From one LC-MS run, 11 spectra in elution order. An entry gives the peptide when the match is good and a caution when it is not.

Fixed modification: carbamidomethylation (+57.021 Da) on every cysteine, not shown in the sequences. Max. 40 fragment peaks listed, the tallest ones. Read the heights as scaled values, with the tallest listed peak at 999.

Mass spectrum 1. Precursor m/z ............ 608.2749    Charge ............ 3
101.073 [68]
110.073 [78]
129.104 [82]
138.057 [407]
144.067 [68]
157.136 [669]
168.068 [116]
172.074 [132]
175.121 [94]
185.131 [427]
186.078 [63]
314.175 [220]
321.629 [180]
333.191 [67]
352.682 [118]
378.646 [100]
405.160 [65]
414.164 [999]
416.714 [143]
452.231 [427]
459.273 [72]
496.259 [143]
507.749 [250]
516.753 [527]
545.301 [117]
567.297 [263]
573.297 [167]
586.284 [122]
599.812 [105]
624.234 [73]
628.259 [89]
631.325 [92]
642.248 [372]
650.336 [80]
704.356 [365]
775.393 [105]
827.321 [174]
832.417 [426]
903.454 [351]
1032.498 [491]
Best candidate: none found
Measured neutral mass: 1821.803 Da

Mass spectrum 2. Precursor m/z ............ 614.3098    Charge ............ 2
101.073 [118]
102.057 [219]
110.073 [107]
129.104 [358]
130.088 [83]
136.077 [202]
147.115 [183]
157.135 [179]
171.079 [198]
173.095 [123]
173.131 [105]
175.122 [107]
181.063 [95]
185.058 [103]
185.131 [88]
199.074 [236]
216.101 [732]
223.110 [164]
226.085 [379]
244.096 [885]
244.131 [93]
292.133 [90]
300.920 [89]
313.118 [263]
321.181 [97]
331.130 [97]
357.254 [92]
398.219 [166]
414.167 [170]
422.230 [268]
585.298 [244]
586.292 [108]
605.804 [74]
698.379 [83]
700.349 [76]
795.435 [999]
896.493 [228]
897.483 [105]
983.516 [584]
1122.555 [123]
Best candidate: NESTPLYTSSK via the M+1 peak
P(correct): 99%
Other possibilities: none
Theoretical neutral mass: 1225.5826 Da; Protein match: Cell wall anchor protein (CKN69_07105, A0A7Z8CYK2); Species: Carnobacterium divergens; Measured neutral mass: 1226.605 Da (M+1 peak)
Labelled peaks:
101.073 [118] "?"
102.057 [219] "E immonium"
110.073 [107] "?"
129.104 [358] "y1-H2O"
130.088 [83] "y1-NH3"
136.077 [202] "Y immonium"
147.115 [183] "y1"
157.135 [179] "?"
171.079 [198] "?"
173.095 [123] "?"
173.131 [105] "?"
175.122 [107] "?"
181.063 [95] "?"
185.058 [103] "?"
185.131 [88] "?"
199.074 [236] "?"
216.101 [732] "a2"
223.110 [164] "?"
226.085 [379] "b2-H2O"
244.096 [885] "b2"
244.131 [93] "?"
292.133 [90] "?"
300.920 [89] "?"
313.118 [263] "b3-H2O"
321.181 [97] "y3"
331.130 [97] "b3"
357.254 [92] "?"
398.219 [166] "y7^2"
414.167 [170] "b4-H2O"
422.230 [268] "y4"
585.298 [244] "y5"
586.292 [108] "?"
605.804 [74] "?"
698.379 [83] "y6"
700.349 [76] "?"
795.435 [999] "y7"
896.493 [228] "?"
897.483 [105] "?"
983.516 [584] "y9"
1122.555 [123] "?"

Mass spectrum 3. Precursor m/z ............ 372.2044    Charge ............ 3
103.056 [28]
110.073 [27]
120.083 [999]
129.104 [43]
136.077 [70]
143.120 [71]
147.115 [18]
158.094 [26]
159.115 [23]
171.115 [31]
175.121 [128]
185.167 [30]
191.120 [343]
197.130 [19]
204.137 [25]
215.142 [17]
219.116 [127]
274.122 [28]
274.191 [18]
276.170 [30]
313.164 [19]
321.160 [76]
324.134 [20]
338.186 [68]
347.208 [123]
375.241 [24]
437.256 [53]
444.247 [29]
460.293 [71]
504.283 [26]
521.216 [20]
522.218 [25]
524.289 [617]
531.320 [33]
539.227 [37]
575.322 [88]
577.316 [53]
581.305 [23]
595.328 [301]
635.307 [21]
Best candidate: no confident match
Measured neutral mass: 1113.591 Da

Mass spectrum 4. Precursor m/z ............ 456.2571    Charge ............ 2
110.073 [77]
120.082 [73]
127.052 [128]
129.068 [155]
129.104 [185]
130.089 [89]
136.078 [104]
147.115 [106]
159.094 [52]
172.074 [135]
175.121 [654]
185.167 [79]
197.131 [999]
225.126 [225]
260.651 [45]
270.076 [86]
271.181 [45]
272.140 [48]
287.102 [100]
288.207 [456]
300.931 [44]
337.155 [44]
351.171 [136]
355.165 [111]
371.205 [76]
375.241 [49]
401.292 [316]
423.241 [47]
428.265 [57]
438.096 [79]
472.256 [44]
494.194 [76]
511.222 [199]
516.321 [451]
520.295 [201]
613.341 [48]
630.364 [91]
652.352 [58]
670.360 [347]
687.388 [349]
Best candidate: (-18.01)-EIGNDLIR
P(correct): 75%
Other possibilities: none
Measured neutral mass: 910.500 Da
Labelled peaks:
110.073 [77] "?"
120.082 [73] "?"
127.052 [128] "?"
129.068 [155] "?"
129.104 [185] "?"
130.089 [89] "?"
136.078 [104] "?"
147.115 [106] "?"
159.094 [52] "?"
172.074 [135] "int. GN"
175.121 [654] "y1"
185.167 [79] "?"
197.131 [999] "a2"
225.126 [225] "b2"
260.651 [45] "?"
270.076 [86] "?"
271.181 [45] "y2-NH3"
272.140 [48] "?"
287.102 [100] "int. GND"
288.207 [456] "y2"
300.931 [44] "?"
337.155 [44] "?"
351.171 [136] "?"
355.165 [111] "?"
371.205 [76] "?"
375.241 [49] "?"
401.292 [316] "y3"
423.241 [47] "?"
428.265 [57] "?"
438.096 [79] "?"
472.256 [44] "?"
494.194 [76] "b5-NH3"
511.222 [199] "b5"
516.321 [451] "y4"
520.295 [201] "?"
613.341 [48] "y5-NH3"
630.364 [91] "y5"
652.352 [58] "?"
670.360 [347] "y6-NH3"
687.388 [349] "y6"

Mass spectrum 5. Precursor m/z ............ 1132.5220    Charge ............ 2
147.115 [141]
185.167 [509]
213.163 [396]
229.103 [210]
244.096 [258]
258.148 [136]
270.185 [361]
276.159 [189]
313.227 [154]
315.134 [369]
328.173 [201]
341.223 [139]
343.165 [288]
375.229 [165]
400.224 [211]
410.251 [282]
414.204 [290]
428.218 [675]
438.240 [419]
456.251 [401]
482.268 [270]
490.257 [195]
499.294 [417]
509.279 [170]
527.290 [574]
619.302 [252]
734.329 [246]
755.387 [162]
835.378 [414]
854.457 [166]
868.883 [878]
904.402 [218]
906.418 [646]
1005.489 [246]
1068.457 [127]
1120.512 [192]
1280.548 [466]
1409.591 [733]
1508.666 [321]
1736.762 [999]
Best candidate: LVGADAPMVECDVATDEDVEK via the M+1 peak
P(correct): 99%
Other possibilities: none
Theoretical neutral mass: 2262.0032 Da; Protein match: Enoyl-[acyl-carrier-protein] reductase [NADH] (fabI, A0A2R7ZUC7); Species: Carnobacterium divergens; Measured neutral mass: 2263.029 Da (M+1 peak)
Labelled peaks:
147.115 [141] "y1"
185.167 [509] "a2"
213.163 [396] "b2"
229.103 [210] "int. PM"
244.096 [258] "int. GAD"
258.148 [136] "y2-H2O"
270.185 [361] "b3"
276.159 [189] "y2"
313.227 [154] "a4"
315.134 [369] "int. GADA"
328.173 [201] "int. PMV"
341.223 [139] "b4"
343.165 [288] "int. VGAD"
375.229 [165] "y3"
400.224 [211] "?"
410.251 [282] "?"
414.204 [290] "?"
428.218 [675] "?"
438.240 [419] "b5-H2O"
456.251 [401] "b5"
482.268 [270] "?"
490.257 [195] "y4"
499.294 [417] "a6"
509.279 [170] "b6-H2O"
527.290 [574] "b6"
619.302 [252] "y5"
734.329 [246] "y6"
755.387 [162] "b8"
835.378 [414] "y7"
854.457 [166] "b9"
868.883 [878] "y15^2"
904.402 [218] "y16^2"
906.418 [646] "y8"
1005.489 [246] "y9"
1068.457 [127] "?"
1120.512 [192] "y10"
1280.548 [466] "y11"
1409.591 [733] "y12"
1508.666 [321] "y13"
1736.762 [999] "y15"

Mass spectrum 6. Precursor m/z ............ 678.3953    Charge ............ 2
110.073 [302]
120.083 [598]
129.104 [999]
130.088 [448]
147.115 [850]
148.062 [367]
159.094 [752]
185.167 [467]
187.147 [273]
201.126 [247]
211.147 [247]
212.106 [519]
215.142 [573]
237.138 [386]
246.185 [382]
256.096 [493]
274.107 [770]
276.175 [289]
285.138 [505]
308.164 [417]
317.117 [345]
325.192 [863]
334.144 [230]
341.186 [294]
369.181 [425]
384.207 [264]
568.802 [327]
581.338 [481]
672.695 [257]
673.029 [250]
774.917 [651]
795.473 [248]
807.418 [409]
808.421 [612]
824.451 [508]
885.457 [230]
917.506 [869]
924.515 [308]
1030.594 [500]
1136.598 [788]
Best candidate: NPLITDLNVEVK via the M+1 peak
P(correct): 90%
Other possibilities: none
Theoretical neutral mass: 1353.7504 Da; Measured neutral mass: 1354.776 Da (M+1 peak)
Labelled peaks:
110.073 [302] "?"
120.083 [598] "?"
129.104 [999] "y1-H2O"
130.088 [448] "y1-NH3"
147.115 [850] "y1"
148.062 [367] "?"
159.094 [752] "?"
185.167 [467] "?"
187.147 [273] "?"
201.126 [247] "?"
211.147 [247] "?"
212.106 [519] "b2"
215.142 [573] "?"
237.138 [386] "?"
246.185 [382] "y2"
256.096 [493] "?"
274.107 [770] "?"
276.175 [289] "?"
285.138 [505] "?"
308.164 [417] "b3-NH3"
317.117 [345] "?"
325.192 [863] "b3"
334.144 [230] "?"
341.186 [294] "?"
369.181 [425] "?"
384.207 [264] "?"
568.802 [327] "?"
581.338 [481] "?"
672.695 [257] "?"
673.029 [250] "?"
774.917 [651] "?"
795.473 [248] "?"
807.418 [409] "?"
808.421 [612] "?"
824.451 [508] "?"
885.457 [230] "?"
917.506 [869] "y8"
924.515 [308] "?"
1030.594 [500] "y9"
1136.598 [788] "?"

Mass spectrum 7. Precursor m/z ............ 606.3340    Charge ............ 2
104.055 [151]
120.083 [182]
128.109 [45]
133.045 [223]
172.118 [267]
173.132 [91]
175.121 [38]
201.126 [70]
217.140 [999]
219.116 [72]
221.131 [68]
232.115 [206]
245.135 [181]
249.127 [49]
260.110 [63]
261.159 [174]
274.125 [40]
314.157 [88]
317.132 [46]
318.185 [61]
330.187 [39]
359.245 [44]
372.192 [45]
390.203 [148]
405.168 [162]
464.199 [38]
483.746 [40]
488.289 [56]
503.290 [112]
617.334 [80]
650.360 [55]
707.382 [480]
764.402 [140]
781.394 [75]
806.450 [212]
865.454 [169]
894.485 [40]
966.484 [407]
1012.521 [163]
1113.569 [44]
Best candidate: FAVLGYSN(+0.98)ALR
P(correct): 80%
Other possibilities: none
Measured neutral mass: 1210.653 Da
Labelled peaks:
104.055 [151] "?"
120.083 [182] "F immonium"
128.109 [45] "?"
133.045 [223] "?"
172.118 [267] "?"
173.132 [91] "?"
175.121 [38] "y1"
201.126 [70] "?"
217.140 [999] "?"
219.116 [72] "b2"
221.131 [68] "?"
232.115 [206] "?"
245.135 [181] "?"
249.127 [49] "?"
260.110 [63] "?"
261.159 [174] "?"
274.125 [40] "?"
314.157 [88] "?"
317.132 [46] "?"
318.185 [61] "b3"
330.187 [39] "?"
359.245 [44] "y3"
372.192 [45] "?"
390.203 [148] "?"
405.168 [162] "?"
464.199 [38] "?"
483.746 [40] "?"
488.289 [56] "b5"
503.290 [112] "?"
617.334 [80] "?"
650.360 [55] "?"
707.382 [480] "?"
764.402 [140] "?"
781.394 [75] "y7"
806.450 [212] "?"
865.454 [169] "?"
894.485 [40] "y8"
966.484 [407] "?"
1012.521 [163] "?"
1113.569 [44] "?"

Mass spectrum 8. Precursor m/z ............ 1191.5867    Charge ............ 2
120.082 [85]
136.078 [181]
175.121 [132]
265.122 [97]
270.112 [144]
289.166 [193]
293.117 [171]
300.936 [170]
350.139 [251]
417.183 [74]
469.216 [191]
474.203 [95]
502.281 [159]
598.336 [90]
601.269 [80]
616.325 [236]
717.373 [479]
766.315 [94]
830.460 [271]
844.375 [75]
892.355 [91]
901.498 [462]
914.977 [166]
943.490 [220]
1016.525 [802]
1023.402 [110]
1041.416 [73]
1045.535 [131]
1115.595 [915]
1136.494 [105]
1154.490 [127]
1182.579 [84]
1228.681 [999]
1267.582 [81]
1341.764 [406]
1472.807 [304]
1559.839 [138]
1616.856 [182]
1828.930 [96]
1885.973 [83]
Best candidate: YEGFGPN(+0.98)GSMIIVDALTNNVNR
P(correct): 98%
Other possibilities: none
Theoretical neutral mass: 2381.1322 Da; Mass error: +11.2 ppm; Measured neutral mass: 2381.159 Da
Labelled peaks:
120.082 [85] "F immonium"
136.078 [181] "Y immonium"
175.121 [132] "y1"
265.122 [97] "a2"
270.112 [144] "int. GPN(+0.98)"
289.166 [193] "y2"
293.117 [171] "b2"
300.936 [170] "?"
350.139 [251] "b3"
417.183 [74] "int. FGPN(+0.98)"
469.216 [191] "?"
474.203 [95] "?"
502.281 [159] "y4"
598.336 [90] "?"
601.269 [80] "int. PN(+0.98)GSMI"
616.325 [236] "y5"
717.373 [479] "y6"
766.315 [94] "b7"
830.460 [271] "y7"
844.375 [75] "?"
892.355 [91] "b9-H2O"
901.498 [462] "y8"
914.977 [166] "y17^2"
943.490 [220] "y18^2"
1016.525 [802] "y9"
1023.402 [110] "b10-H2O"
1041.416 [73] "b10"
1045.535 [131] "y20^2"
1115.595 [915] "y10"
1136.494 [105] "b11-H2O"
1154.490 [127] "b11"
1182.579 [84] "precursor-H2O^2"
1228.681 [999] "y11"
1267.582 [81] "b12"
1341.764 [406] "y12"
1472.807 [304] "y13"
1559.839 [138] "y14"
1616.856 [182] "y15"
1828.930 [96] "y17"
1885.973 [83] "y18"

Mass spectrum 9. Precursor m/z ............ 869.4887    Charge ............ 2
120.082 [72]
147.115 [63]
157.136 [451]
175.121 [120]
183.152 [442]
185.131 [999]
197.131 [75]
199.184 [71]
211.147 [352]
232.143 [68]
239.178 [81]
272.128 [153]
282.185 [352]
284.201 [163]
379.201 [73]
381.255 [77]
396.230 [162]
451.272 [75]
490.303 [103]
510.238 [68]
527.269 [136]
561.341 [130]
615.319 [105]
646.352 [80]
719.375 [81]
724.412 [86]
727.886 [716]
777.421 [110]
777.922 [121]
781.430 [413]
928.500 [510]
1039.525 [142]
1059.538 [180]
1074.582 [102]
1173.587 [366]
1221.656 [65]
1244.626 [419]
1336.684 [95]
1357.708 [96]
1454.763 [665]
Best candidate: AIVPLANMFGYATTLR
P(correct): 99%
Other possibilities: none
Theoretical neutral mass: 1736.9284 Da; Mass error: +19.8 ppm; Measured neutral mass: 1736.963 Da
Labelled peaks:
120.082 [72] "F immonium"
147.115 [63] "?"
157.136 [451] "a2"
175.121 [120] "y1"
183.152 [442] "int. PL-CO"
185.131 [999] "b2"
197.131 [75] "int. VP"
199.184 [71] "?"
211.147 [352] "int. PL"
232.143 [68] "?"
239.178 [81] "?"
272.128 [153] "?"
282.185 [352] "int. PLA"
284.201 [163] "b3"
379.201 [73] "?"
381.255 [77] "b4"
396.230 [162] "int. PLAN"
451.272 [75] "?"
490.303 [103] "y4"
510.238 [68] "?"
527.269 [136] "int. PLANM"
561.341 [130] "y5"
615.319 [105] "?"
646.352 [80] "?"
719.375 [81] "y13-NH3^2"
724.412 [86] "y6"
727.886 [716] "y13^2"
777.421 [110] "y14^2"
777.922 [121] "y14^2 isotope"
781.430 [413] "y7"
928.500 [510] "y8"
1039.525 [142] "?"
1059.538 [180] "y9"
1074.582 [102] "?"
1173.587 [366] "y10"
1221.656 [65] "?"
1244.626 [419] "y11"
1336.684 [95] "?"
1357.708 [96] "y12"
1454.763 [665] "y13"

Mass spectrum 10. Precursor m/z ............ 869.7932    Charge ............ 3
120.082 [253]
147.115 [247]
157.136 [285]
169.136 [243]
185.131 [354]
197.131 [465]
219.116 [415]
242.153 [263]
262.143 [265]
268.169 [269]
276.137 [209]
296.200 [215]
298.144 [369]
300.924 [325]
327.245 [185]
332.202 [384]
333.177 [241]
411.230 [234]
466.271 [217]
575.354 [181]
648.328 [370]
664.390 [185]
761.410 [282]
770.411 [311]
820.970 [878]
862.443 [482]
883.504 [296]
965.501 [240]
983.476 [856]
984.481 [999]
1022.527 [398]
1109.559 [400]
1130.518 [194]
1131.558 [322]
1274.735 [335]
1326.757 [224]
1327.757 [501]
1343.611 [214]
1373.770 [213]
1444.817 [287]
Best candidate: IAGIATNEIPGILSM(+15.99)SGGFISDIADK via the M+1 peak
P(correct): 95%
Other possibilities: none
Theoretical neutral mass: 2605.3309 Da; Measured neutral mass: 2606.358 Da (M+1 peak)
Labelled peaks:
120.082 [253] "F immonium"
147.115 [247] "y1"
157.136 [285] "a2"
169.136 [243] "?"
185.131 [354] "b2"
197.131 [465] "?"
219.116 [415] "?"
242.153 [263] "b3"
262.143 [265] "y2"
268.169 [269] "int. IPG"
276.137 [209] "?"
296.200 [215] "?"
298.144 [369] "?"
300.924 [325] "?"
327.245 [185] "?"
332.202 [384] "?"
333.177 [241] "y3"
411.230 [234] "?"
466.271 [217] "?"
575.354 [181] "?"
648.328 [370] "y6"
664.390 [185] "?"
761.410 [282] "y7"
770.411 [311] "b8"
820.970 [878] "?"
862.443 [482] "y17^2"
883.504 [296] "b9"
965.501 [240] "y9"
983.476 [856] "?"
984.481 [999] "?"
1022.527 [398] "y10"
1109.559 [400] "y11"
1130.518 [194] "?"
1131.558 [322] "?"
1274.735 [335] "?"
1326.757 [224] "?"
1327.757 [501] "?"
1343.611 [214] "y13"
1373.770 [213] "?"
1444.817 [287] "?"

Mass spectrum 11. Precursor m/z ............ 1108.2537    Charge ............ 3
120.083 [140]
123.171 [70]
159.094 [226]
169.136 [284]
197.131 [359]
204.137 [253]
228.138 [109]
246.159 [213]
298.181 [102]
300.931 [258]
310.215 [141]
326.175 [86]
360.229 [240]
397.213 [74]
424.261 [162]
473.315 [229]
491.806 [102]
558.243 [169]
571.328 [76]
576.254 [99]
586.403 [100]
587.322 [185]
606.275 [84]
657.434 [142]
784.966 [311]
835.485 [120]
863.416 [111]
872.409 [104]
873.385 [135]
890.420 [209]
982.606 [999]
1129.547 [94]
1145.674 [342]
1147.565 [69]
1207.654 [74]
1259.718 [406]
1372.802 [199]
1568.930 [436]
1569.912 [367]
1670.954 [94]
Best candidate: GGSCTISNIGSIGGGWFTPVINYPEVAILGVGK via the M+2 peak
P(correct): 90%
Other possibilities: none
Theoretical neutral mass: 3319.6911 Da; Measured neutral mass: 3321.739 Da (M+2 peak)
Labelled peaks:
120.083 [140] "F immonium"
123.171 [70] "?"
159.094 [226] "W immonium"
169.136 [284] "int. PV-CO"
197.131 [359] "int. PV"
204.137 [253] "y2"
228.138 [109] "int. NI"
246.159 [213] "?"
298.181 [102] "int. TPV"
300.931 [258] "?"
310.215 [141] "int. PVI"
326.175 [86] "int. PEV"
360.229 [240] "y4"
397.213 [74] "int. PEVA"
424.261 [162] "int. PVIN"
473.315 [229] "y5"
491.806 [102] "y10^2"
558.243 [169] "b6-H2O"
571.328 [76] "?"
576.254 [99] "b6"
586.403 [100] "y6"
587.322 [185] "?"
606.275 [84] "?"
657.434 [142] "y7"
784.966 [311] "y15^2"
835.485 [120] "y16^2"
863.416 [111] "?"
872.409 [104] "b9-H2O"
873.385 [135] "b9-NH3"
890.420 [209] "b9"
982.606 [999] "y10"
1129.547 [94] "b12-H2O"
1145.674 [342] "y11"
1147.565 [69] "b12"
1207.654 [74] "y24-NH3^2"
1259.718 [406] "y12"
1372.802 [199] "y13"
1568.930 [436] "y15"
1569.912 [367] "?"
1670.954 [94] "?"

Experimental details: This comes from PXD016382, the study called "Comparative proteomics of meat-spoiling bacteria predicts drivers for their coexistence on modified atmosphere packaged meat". Sample conditions: material: bacterial cells; medium: meat simulation medium; time: exponential growth phase. Digestion: trypsin. MS instrument: Q Exactive HF-X | fragmentation: HCD.